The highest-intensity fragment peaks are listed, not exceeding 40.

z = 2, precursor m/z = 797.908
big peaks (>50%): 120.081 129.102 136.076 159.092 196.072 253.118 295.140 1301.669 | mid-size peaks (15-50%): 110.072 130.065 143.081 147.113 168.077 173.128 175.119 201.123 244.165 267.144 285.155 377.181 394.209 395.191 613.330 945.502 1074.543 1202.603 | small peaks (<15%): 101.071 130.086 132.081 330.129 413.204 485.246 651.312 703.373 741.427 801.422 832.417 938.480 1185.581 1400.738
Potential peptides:
#1 GHVVQELEQLASER	high
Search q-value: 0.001; Neutral mass: 1593.801 Da
What each peak is: imm(Q) (101.071), imm(H) (110.072), y1 (175.119), y6 (703.373), y7 (832.417), y8 (945.502), y9 (1074.543), y10-NH3 (1185.581), y10 (1202.603), y11 (1301.669), y12 (1400.738)

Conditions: The specimen is from Drosophila melanogaster. Protease: trypsin. The spectra come from Q Exactive, and fragmentation was by HCD.